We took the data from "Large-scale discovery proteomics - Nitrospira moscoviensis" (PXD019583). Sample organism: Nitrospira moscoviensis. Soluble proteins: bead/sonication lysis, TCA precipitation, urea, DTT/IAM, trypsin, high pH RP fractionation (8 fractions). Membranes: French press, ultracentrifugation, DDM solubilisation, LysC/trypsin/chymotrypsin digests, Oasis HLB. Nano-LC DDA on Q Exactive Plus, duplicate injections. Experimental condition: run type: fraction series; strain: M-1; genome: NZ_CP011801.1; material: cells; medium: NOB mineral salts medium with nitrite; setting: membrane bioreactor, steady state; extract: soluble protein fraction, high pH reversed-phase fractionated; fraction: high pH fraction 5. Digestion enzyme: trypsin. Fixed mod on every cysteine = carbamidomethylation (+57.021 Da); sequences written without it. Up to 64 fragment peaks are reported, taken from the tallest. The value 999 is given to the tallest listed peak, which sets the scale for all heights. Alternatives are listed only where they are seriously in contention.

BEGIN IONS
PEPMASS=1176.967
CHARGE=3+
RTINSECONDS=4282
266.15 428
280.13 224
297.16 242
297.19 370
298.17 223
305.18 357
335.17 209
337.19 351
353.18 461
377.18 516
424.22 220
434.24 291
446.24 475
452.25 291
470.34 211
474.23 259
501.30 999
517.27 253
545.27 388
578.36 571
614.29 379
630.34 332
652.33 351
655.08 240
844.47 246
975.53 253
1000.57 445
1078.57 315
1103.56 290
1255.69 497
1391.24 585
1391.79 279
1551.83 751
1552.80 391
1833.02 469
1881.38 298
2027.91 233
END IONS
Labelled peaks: 305.18 = y3+, 501.30 = y5+, 630.34 = y6+, 844.47 = y8+, 1000.57 = y10+, 1255.69 = y13+, 1551.83 = y16+, 1833.02 = y19+, 280.13 = b3-H2O+, 377.18 = b4-H2O+, 474.23 = b5-H2O+, 545.27 = b6-H2O+, 266.15 = internal PAP, 297.16 = internal PAQ, 298.17 = internal PVT, 337.19 = internal APPA, 353.18 = internal PPAS, 424.22 = internal PSAPA, 434.24 = internal PAPPA, 578.36 = internal PAKPLA
Sequences that fit:
  EPAPPASVPSAPAVEPAKPLAPAQPSAGVTLEPVTGK (confidence 60%)